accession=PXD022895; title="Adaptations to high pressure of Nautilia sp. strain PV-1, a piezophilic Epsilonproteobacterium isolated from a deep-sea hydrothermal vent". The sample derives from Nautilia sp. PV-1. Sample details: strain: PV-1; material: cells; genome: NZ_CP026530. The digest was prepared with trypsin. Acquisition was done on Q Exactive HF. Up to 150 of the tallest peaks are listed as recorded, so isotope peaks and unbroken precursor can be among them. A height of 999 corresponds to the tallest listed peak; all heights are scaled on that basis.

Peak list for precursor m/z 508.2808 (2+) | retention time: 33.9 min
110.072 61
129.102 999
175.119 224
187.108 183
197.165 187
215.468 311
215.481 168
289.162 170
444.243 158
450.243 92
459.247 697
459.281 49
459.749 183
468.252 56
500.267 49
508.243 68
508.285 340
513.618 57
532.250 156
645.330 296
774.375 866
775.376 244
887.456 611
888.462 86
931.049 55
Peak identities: 175.119: y1 +R | 289.162: y2 +N | 532.250: y4 +NE | 645.330: y5 +I | 774.375: y6 +E | 887.456: y7 +I | 775.376: y6 iso1 | 888.462: y7 iso1
Peptide: KIEINENR, probability 0.99
Formula: C42H74N14O15
Mass error: +1.2 ppm
Bond coverage: 6 of 7
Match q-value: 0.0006
Residues whose order the peaks leave open: N5-E6